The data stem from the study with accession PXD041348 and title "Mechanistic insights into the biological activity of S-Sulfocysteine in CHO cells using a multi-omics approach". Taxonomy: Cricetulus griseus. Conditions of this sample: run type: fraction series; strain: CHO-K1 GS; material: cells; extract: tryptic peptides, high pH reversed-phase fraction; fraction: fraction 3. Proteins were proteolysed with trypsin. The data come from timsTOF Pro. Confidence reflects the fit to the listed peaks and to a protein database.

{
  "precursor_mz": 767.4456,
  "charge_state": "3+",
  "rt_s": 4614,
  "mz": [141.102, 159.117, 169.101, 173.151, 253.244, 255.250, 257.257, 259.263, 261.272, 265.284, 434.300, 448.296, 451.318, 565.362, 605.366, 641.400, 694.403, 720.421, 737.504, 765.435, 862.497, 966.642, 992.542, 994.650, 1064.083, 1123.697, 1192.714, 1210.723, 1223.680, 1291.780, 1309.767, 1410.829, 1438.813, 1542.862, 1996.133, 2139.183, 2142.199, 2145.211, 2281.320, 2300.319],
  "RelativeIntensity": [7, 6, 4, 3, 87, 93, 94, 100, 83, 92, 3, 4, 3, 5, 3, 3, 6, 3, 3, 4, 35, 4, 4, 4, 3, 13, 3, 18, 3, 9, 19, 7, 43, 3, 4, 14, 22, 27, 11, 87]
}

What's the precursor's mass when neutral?
The neutral mass is 2299.315 Da, from (m/z − 1.00728) × 3.

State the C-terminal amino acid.
Lysine (K).

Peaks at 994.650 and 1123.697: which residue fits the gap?
Here the gap is 129.047, a match for glutamate (E) with its residue mass of 129.043.

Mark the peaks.
  451.318 y1 +K[TMTpro]
  565.362 y2 +N
  694.403 y3 +E
  765.435 y4 +A
  862.497 y5 +P
  737.504 b1 +[TMTpro]-K[TMTpro]
  448.296 b3++ +SA
  994.650 b4 +V
  1123.697 b5 +E
  1210.723 b6 +S
  1438.813 b8 +VE
  434.300 y1-NH3
  1192.714 b6-H2O
  1291.780 b7-H2O
  2300.319 prec

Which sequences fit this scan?
[TMTpro]-K[TMTpro]SAVESVEPAENK[TMTpro], probability 99%